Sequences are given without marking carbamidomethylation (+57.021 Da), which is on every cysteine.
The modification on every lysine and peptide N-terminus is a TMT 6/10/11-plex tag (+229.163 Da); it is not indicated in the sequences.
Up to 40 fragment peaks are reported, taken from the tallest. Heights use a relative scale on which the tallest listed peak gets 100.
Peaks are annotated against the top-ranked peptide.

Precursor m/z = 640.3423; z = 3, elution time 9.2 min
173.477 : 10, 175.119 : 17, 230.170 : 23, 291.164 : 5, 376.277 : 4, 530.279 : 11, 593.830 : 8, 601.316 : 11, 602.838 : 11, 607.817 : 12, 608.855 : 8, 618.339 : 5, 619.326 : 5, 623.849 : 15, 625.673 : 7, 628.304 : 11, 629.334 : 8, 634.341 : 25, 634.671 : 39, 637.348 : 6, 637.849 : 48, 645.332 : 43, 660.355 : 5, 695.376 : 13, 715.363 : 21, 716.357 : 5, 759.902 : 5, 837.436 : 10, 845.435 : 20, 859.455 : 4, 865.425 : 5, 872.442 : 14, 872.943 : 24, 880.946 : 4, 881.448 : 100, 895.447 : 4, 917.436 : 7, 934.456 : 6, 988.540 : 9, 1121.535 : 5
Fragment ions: {"175.119": "y1", "645.332": "y6", "602.838": "y8++", "695.376": "y10++", "759.902": "y11++", "530.279": "b3", "601.316": "b4", "715.363": "b5", "917.436": "b6", "637.849": "b7++", "837.436": "b11++", "628.304": "y6-NH3", "593.830": "y8-H2O++", "629.334": "b7-NH3++", "634.341": "precursor-H2O+++", "634.671": "precursor-NH3+++", "230.170": "cleaved tag"}
Rank 1: GNEANW[+15.9949]KPTSNAR (confidence 90%)
Modified residues: oxidation on W6 | Molecular formula: C76[13C]8H133N23[15N]2O26 | Theoretical neutral mass: 1918.0063 Da | Mass error: -0.6 ppm | Bond coverage: 8 of 12 | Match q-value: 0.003 | Protein match: BAR domain-containing protein (CHLRE_09g392500v5, A8IZS7) | Position in protein: 19-31

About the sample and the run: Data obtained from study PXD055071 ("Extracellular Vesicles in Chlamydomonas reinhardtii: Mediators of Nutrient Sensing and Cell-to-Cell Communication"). The specimen is from Chlamydomonas reinhardtii. Sample details: material: extracellular vesicles from culture medium. Protein cleavage by trypsin. Spectra from Orbitrap Fusion, fragmentation method HCD.